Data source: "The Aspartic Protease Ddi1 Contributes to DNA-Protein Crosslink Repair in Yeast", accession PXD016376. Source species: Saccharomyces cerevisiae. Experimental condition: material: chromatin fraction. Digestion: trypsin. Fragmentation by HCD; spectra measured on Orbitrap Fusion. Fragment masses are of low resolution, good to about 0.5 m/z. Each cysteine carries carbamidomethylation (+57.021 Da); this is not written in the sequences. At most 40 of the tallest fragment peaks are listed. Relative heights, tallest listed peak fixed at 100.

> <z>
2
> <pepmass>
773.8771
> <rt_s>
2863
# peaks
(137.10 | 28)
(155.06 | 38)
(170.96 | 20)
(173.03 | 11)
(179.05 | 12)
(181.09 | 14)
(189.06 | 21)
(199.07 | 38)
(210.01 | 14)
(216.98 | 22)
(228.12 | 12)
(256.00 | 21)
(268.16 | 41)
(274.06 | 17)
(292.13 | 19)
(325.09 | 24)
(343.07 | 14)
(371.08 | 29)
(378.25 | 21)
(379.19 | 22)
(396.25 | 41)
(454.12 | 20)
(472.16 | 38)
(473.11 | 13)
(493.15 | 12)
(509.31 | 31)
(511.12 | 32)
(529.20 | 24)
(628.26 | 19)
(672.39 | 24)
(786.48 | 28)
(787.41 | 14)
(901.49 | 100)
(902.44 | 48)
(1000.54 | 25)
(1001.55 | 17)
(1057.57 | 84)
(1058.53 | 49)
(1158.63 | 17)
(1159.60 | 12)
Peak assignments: y1-18 137.10, y1 155.06, a2 189.06, b2-18 199.07, b2 216.98, b3-18 256.00, y2 268.16, b3 274.06, b4-18 371.08, y3-18 378.25, y3-17 379.19, y3 396.25, b5-18 472.16, b5-18 13C 473.11, y4 509.31, b6-18 529.20, b7-18 628.26, y5 672.39, y6 786.48, y6 13C 787.41, y7 901.49, y7 13C 902.44, y8 1000.54, y8 13C 1001.55, y9 1057.57, y9 13C 1058.53, y10 1158.63, y10 13C 1159.60
Possible sequences:
* ESGDTGVDNYLQIK(+8.01)	99%
Modified residues: a heavy SILAC label on K14
Precursor error: -0.4 ppm
Share of listed intensity explained: 81%
Bond coverage: 12 of 13
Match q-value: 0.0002
From protein: Aldehyde dehydrogenase [NAD(P)+] 2 (ALD3, P54114)
Location: 483-496
Taxon: Saccharomyces cerevisiae
Precursor neutral mass: 1545.740 Da